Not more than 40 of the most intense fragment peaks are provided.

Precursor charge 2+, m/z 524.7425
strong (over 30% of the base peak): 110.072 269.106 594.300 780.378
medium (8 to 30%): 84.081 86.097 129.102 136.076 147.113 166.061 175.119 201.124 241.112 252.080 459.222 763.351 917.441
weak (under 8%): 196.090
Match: MHWYQQR - confident, 99%
Formula: C47H65N15O11S | Explained intensity: 73% | Bond coverage: 4 of 6 | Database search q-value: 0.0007 | Protein's organism: Rattus norvegicus | Observed mass: 1047.470 Da | Peptide ends: one end was not made by the enzyme | Residues the ladder does not order: Y4-Q6
Peak identities:
| m/z | ion |
|---|---|
| 110.072 | Imm-H |
| 136.076 | Imm-Y |
| 175.119 | y1 |
| 241.112 | a2 |
| 269.106 | b2 |
| 459.222 | y6 2+ |
| 594.300 | y4 |
| 763.351 | y5-NH3 |
| 780.378 | y5 |
| 917.441 | y6 |

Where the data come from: Organism of origin: Rattus norvegicus. The sample: method: nanoLC-MS/MS, data-dependent acquisition, label-free. Digest: trypsin.